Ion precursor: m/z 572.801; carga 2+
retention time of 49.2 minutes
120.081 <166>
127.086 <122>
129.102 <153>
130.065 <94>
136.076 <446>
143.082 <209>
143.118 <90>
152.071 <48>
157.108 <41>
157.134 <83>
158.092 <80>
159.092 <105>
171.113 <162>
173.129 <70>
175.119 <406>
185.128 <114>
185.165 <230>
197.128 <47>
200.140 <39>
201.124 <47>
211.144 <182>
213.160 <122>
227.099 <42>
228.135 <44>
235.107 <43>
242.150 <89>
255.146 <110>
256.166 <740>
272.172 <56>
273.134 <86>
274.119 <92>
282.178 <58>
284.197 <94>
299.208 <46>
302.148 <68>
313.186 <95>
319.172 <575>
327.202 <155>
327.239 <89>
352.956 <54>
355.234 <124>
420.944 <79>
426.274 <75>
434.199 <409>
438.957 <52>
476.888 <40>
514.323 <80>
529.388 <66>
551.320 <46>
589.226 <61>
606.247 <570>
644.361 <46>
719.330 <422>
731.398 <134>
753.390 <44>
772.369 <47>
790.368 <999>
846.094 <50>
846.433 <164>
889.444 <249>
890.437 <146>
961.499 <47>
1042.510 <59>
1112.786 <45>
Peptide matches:
#1 AALVALGDDGSR (prob. 99%)
Formula: C47H81N15O18; Calculated monoisotopic mass: 1143.5884 Da; Explained intensity: 63%; Cleavages seen: 8 of 11; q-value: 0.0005; Protein match: HECT domain-containing protein (PTSG_09981, F2UNQ2); Precursor neutral mass: 1143.587 Da
Peak annotations: 175.12 is y1, 319.17 is y3, 434.20 is y4, 606.25 is y6, 719.33 is y7, 790.37 is y8, 889.44 is y9, 143.08 is b2, 256.17 is b3, 355.23 is b4, 426.27 is b5, 157.11 is y1-H2O, 158.09 is y1-NH3, 302.15 is y3-NH3, 589.23 is y6-NH3, 327.24 is a4, 143.12 is internal-VA-CO, 157.13 is internal-AL-CO, 171.11 is internal-VA, 185.13 is internal-AL, 185.17 is internal-LV-CO, 213.16 is internal-LV, 242.15 is internal-ALG, 284.20 is internal-ALV

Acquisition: Enzyme: trypsin.